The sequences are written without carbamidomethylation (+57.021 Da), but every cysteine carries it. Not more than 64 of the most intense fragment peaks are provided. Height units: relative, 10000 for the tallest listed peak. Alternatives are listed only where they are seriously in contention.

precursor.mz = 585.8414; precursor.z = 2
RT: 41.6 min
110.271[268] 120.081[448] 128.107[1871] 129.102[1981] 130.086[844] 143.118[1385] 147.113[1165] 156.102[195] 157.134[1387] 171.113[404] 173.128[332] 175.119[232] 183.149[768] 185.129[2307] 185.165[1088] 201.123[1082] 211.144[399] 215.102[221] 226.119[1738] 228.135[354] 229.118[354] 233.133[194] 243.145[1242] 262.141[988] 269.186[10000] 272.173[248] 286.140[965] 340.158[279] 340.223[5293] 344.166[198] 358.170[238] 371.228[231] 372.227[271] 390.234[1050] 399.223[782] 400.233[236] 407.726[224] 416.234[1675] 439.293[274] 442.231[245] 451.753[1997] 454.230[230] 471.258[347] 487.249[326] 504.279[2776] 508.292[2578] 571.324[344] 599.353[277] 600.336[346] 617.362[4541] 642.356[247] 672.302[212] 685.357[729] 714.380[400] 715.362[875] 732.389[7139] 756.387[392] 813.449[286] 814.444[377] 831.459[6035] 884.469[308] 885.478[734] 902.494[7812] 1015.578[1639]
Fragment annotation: 128.107 a1 | 129.102 y1-H2O | 130.086 y1-NH3 | 143.118 internal AV-CO | 147.113 y1 | 156.102 b1 | 157.134 internal IA-CO | 171.113 internal AV | 185.129 internal IA | 201.123 internal DI-CO | 215.102 internal VD | 228.135 internal IN | 229.118 internal DI | 243.145 internal NK | 262.141 y2 | 269.186 b2 | 286.140 internal AVD | 340.223 b3 | 358.170 internal NKD | 372.227 y3-H2O | 390.234 y3 | 399.223 internal IAVD | 416.234 y7++ | 439.293 b4 | 442.231 internal VDIN | 451.753 y8++ | 471.258 internal DINK | 487.249 y4-NH3 | 504.279 y4 | 508.292 y9++ | 599.353 y5-H2O | 600.336 y5-NH3 | 617.362 y5 | 714.380 y6-H2O | 715.362 y6-NH3 | 732.389 y6 | 813.449 y7-H2O | 831.459 y7 | 902.494 y8 | 1015.578 y9
Putative IDs:
* [Acetyl]-IIAVDINKDK	99%
Modifications: acetylation on the N-terminus | Order not shown by the fragments: none

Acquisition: The sample was sourced from Homo sapiens. The digest was prepared with trypsin. Fragmentation technique: HCD.